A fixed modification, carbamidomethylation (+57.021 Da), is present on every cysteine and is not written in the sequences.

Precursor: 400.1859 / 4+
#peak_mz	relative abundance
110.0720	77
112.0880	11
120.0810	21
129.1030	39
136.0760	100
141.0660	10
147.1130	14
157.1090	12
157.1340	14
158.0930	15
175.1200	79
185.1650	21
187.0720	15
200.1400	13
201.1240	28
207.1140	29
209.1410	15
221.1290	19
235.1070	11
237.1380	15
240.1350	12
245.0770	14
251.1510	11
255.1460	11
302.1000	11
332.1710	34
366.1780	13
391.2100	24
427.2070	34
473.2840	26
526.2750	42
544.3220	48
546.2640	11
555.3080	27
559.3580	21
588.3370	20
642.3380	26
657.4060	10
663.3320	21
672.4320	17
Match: YADEDIDIHVHDR, probability 0.90
Mods: none; Theoretical neutral mass: 1596.7168 Da; Error: -1.5 ppm; Backbone bonds with an ion: 5 of 12; Organism: Neurospora crassa; Neutral mass: 1596.714 Da; Residues whose order the peaks leave open: Y1-A2, D3-I8, H11-D12
Annotation: 175.1200 -> y1+ | 427.2070 -> y3+ | 526.2750 -> y4+ | 663.3320 -> y5+ | 332.1710 -> y5++ | 235.1070 -> b2+ | 157.1090 -> y1-H2O+ | 158.0930 -> y1-NH3+ | 207.1140 -> a2+ | 187.0720 -> internal AD | 245.0770 -> internal DE | 251.1510 -> internal IH | 366.1780 -> internal DIH | 110.0720 -> imm H | 112.0880 -> imm R-NH3 | 136.0760 -> imm Y

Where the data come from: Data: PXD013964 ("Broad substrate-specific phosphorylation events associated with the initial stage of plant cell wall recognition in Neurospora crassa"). Organism of origin: Neurospora crassa. Enzymatic digestion was performed using trypsin. Acquisition instrument: Q Exactive.